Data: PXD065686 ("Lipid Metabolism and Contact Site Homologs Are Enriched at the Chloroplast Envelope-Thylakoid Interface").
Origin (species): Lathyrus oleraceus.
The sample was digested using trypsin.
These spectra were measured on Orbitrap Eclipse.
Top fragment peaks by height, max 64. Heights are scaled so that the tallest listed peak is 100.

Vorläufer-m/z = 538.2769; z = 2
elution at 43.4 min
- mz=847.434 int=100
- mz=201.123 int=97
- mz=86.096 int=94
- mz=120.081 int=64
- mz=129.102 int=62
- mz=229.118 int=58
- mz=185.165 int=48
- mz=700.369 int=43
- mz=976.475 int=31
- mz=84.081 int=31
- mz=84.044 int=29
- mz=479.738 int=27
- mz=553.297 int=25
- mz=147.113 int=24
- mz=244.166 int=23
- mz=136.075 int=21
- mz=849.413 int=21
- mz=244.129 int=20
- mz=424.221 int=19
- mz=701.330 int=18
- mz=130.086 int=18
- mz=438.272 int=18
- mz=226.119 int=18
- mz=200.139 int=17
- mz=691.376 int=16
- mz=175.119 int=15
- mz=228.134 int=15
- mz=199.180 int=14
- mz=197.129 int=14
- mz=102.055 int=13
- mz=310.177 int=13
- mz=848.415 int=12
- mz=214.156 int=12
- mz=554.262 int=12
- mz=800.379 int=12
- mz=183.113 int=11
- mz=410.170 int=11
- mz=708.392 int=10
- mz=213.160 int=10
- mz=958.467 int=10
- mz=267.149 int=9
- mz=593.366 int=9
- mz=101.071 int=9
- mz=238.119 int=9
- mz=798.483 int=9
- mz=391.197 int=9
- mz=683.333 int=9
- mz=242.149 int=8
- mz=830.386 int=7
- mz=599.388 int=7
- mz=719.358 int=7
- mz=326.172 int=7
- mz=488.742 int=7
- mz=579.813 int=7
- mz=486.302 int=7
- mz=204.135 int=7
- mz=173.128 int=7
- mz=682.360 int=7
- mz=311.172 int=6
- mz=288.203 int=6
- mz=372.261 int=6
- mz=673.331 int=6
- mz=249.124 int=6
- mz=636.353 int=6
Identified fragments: 147.113 y1 +K, 310.177 y2 +Y, 438.272 y3 +K, 553.297 y4 +D, 700.369 y5 +F, 847.434 y6 +F, 424.221 y6++, 976.475 y7 +E, 488.742 y7++, 229.118 b2 +VE, 129.102 y1-H2O, 130.086 y1-NH3, 682.360 y5-H2O, 683.333 y5-NH3, 958.467 y7-H2O, 479.738 y7-H2O++, 201.123 a2, 244.129 int. DK, 391.197 int. FDK, 410.170 int. FFD, 554.262 int. FDKY, 84.044 immonium E-H2O, 84.081 immonium K-NH3, 102.055 immonium E, 120.081 immonium F, 136.075 immonium Y
Best match: VEFFDKYK
ID confidence: very high, 99%
Other possibilities: none found
Precursor error: +0.6 ppm
Matched intensity: 60%
Cleavages seen: 7 of 7
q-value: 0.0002
Protein: ABC transporter B member 28 (KIW84_013051, A0A9D5GX69)
Organism: Pisum sativum
Looks chimeric with: IVQLTEEAQLNKPK, 3+, precursor 537.64. Ions: 213.160 b2, 244.166 y2, 372.261 y3, 486.302 y4, 599.388 y5, 798.483 y7